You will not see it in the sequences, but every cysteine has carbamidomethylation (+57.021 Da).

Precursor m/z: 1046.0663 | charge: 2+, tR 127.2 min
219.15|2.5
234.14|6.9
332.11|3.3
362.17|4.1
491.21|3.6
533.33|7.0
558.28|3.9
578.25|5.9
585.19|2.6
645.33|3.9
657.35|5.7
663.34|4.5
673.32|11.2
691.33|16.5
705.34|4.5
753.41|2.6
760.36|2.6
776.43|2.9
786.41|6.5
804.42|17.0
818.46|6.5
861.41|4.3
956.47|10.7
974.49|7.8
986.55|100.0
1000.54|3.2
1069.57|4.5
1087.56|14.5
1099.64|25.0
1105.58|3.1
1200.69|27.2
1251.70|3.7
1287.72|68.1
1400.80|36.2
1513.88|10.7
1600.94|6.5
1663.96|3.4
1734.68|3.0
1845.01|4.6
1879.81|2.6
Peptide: FVDESLLSTLPAGK[Succinyl]SLVSK
Confidence in the match: confident, 99%
Modifications: succinylation on K14; Molecular formula: C94H155N21O32; Theoretical neutral mass: 2090.1147 Da; Error: +1.6 ppm; Intensity explained: 84%; Protein: Cytochrome b-c1 complex subunit 2, mitochondrial (QCR2, P07257); Stretches of unproven order: F1-V2, P11-A12, G13-K14, S15-V17, S18-K19
Explained peaks:
mz,ion
234.14,y2 +SK
533.33,y5 +SLV
818.46,y7 +GK[Succinyl]
986.55,y9 +PA
1099.64,y10 +L
1200.69,y11 +T
1287.72,y12 +S
1400.80,y13 +L
1513.88,y14 +L
1845.01,y17 +DES
362.17,b3 +FVD
491.21,b4 +E
578.25,b5 +S
691.33,b6 +L
804.42,b7 +L
1105.58,b10 +STL
673.32,b6-H2O
786.41,b7-H2O
974.49,b9-H2O
1087.56,b10-H2O
219.15,a2
332.11,DES internal

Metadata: In terms of species, the sample is from Saccharomyces cerevisiae. The proteins were cleaved with trypsin. The mass spectrometer used was LTQ Orbitrap Elite, with HCD as the fragmentation method.